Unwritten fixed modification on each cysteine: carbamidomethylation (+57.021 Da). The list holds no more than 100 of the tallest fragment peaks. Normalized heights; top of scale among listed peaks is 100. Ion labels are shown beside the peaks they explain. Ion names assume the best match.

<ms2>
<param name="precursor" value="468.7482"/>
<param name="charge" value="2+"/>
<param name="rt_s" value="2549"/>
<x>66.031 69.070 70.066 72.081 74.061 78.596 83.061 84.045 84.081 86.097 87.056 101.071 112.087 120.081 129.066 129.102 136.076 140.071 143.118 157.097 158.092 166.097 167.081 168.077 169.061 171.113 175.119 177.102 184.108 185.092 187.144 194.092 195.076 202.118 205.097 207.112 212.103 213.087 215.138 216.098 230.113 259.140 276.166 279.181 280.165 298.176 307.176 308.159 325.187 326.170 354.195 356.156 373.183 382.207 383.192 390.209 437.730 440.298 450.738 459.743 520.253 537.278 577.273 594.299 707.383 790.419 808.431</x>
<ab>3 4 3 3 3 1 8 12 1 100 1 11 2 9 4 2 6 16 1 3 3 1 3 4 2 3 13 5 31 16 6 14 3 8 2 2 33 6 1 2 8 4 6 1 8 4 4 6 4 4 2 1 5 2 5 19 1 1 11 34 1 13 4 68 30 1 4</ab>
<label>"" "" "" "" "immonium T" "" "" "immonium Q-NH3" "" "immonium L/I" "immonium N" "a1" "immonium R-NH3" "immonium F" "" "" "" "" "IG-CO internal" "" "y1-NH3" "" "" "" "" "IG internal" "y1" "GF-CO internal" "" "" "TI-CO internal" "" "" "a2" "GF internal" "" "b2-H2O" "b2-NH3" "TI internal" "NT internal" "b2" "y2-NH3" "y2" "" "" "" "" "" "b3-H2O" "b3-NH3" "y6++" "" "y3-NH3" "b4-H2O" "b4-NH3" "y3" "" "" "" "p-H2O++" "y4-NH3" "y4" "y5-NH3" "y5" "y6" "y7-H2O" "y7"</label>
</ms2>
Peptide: QTIGFNTR (0.99)
Mods: none | Molecular formula: C40H65N13O13 | Error: -0.7 ppm | Explained intensity: 72% | Backbone bonds with an ion: 7 of 7 | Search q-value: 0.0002 | Source protein: Outer membrane protein beta-barrel domain-containing protein (PBR_0862, D8E0N5) | Position in protein: 117-124 | Precursor neutral mass: 935.482 Da | Order taken from the database: none

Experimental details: Derived from Segatella baroniae B14. Protein cleavage by trypsin. Instrument = Q Exactive HF; fragmentation = HCD.